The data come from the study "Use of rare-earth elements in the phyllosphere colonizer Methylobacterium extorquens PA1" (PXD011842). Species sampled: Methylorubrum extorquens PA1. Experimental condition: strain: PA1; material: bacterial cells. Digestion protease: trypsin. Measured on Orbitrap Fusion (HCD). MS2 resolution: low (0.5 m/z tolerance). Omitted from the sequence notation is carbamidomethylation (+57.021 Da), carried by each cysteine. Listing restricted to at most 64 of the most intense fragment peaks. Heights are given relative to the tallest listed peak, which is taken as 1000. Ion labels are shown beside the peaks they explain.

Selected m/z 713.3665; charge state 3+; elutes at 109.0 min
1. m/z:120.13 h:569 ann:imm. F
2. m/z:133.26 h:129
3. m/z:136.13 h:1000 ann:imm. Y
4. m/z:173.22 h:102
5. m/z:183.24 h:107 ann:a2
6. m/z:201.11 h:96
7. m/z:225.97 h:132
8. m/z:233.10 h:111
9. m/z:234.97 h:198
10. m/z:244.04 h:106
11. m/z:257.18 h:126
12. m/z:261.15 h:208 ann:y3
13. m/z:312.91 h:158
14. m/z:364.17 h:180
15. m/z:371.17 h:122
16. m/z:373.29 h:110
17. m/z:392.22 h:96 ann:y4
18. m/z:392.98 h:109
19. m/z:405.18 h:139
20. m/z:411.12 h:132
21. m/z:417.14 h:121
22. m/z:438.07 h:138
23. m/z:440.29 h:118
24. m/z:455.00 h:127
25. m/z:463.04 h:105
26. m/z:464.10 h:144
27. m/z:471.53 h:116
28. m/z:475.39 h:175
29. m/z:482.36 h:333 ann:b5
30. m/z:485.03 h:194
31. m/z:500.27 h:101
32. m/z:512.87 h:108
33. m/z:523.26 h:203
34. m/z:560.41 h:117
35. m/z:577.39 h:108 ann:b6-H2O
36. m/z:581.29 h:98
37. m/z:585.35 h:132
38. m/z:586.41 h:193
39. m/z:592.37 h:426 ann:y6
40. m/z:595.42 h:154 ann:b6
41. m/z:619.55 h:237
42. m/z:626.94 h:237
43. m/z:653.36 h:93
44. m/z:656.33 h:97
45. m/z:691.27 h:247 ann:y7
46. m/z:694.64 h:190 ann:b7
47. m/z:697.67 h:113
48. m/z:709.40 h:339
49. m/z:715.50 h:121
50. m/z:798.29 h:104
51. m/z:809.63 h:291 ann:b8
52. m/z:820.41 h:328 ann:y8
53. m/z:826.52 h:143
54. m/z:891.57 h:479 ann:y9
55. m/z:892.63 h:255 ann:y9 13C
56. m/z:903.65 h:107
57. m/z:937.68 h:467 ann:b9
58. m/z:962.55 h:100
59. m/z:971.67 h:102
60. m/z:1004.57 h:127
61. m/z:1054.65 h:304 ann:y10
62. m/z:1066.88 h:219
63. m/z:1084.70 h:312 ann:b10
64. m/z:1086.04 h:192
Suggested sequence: LPVTALVDQFYAEVEAMGGK, very strong
Intensity explained: 48%
Bonds covered: 12 of 19
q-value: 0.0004